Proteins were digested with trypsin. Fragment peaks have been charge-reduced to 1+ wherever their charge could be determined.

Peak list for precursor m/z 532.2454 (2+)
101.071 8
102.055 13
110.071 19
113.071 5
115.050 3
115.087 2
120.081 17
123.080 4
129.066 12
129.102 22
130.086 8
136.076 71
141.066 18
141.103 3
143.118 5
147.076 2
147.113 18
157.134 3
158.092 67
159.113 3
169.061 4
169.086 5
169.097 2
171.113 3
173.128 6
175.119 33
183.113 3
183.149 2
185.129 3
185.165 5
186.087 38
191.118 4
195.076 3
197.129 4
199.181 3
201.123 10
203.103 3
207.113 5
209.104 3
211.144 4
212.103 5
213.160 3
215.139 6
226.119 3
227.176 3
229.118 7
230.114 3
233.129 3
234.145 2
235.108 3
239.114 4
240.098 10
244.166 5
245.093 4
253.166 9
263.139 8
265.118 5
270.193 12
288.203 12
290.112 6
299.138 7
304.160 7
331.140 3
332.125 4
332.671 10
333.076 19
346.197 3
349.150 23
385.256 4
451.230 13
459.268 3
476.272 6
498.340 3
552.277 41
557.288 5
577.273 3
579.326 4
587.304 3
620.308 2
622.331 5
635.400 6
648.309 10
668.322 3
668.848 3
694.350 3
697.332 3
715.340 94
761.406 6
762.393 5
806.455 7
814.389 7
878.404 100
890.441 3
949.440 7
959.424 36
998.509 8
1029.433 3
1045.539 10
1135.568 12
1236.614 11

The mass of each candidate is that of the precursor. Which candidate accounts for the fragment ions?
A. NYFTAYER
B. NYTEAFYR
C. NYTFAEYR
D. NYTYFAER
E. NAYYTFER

E
Number of matched b and y ions: 3 for A, 2 for B, 2 for C, 3 for D and 9 for E.

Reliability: 99%
Ion assignments:
878.404  y6
715.340  y5
136.076  imm(Y)
158.092  a2
552.277  y4
186.087  b2
175.119  y1
349.150  b3
120.081  imm(F)
102.055  imm(E)
451.230  y3
949.440  y7
304.160  y2
207.113  internal AY-28
265.118  internal YT
332.125  b3-17
169.061  b2-17
697.332  y5-18
331.140  b3-18
235.108  internal AY